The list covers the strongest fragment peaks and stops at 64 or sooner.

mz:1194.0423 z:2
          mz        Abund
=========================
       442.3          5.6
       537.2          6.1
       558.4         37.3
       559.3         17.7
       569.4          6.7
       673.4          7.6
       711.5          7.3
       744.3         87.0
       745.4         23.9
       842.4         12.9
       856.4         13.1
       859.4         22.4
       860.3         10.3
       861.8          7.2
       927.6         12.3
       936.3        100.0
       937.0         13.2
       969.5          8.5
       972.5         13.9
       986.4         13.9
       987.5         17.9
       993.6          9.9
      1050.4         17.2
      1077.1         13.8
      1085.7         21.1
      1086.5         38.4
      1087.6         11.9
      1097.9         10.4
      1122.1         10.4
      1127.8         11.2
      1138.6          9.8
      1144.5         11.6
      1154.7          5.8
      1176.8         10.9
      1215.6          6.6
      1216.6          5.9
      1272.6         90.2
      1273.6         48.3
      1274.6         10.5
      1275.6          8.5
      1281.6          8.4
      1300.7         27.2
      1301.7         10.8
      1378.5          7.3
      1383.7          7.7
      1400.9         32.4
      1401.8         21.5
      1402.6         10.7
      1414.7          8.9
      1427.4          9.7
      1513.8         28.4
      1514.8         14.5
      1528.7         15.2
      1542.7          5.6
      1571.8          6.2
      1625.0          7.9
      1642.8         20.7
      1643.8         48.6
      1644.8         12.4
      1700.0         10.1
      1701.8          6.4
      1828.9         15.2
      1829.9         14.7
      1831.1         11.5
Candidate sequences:
  SEAIDGNGEIKGENIDADNDGPR picked at isotope +1, probability 50%
  SEAIDGN[Deamidated]GEIKGENIDADNDGPR, probability 45%
The extra dalton could be deamidation or an isotope peak.
Protein: Transcription regulatory protein SNF2 (SNF2, P22082)
Peaks accounted for under the best match:
558.4,y5
559.3,y5 iso1
673.4,y6
744.3,y7 or b8
842.4,y8-NH3
856.4,b9-NH3
859.4,y8
860.3,y8 iso1
936.3,y18++
969.5,b10-NH3
972.5,y9
986.4,b10
993.6,y19++
1050.4,y20++
1085.7,y21++
1086.5,y10
1087.6,y10 iso1
1154.7,b12-NH3
1215.6,y11
1216.6,y11 iso1
1272.6,y12
1273.6,y12 iso1
1300.7,b13
1301.7,b13 iso1
1383.7,y13-NH3
1400.9,y13
1401.8,y13 iso1
1414.7,b14
1513.8,y14
1514.8,y14 iso1
1642.8,y15 or b16
1700.0,y16
1828.9,b18
1829.9,b18 iso1

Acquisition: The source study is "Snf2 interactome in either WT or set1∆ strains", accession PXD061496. The analysed material came from Saccharomyces cerevisiae. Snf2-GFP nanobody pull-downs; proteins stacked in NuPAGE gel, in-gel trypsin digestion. Sample details: material: Snf2-GFP affinity purification; extract: GFP nanobody pull-down, in-gel trypsin digest. The protease used was trypsin. Instrument = Orbitrap Fusion. MS2 resolution: low (0.5 m/z tolerance).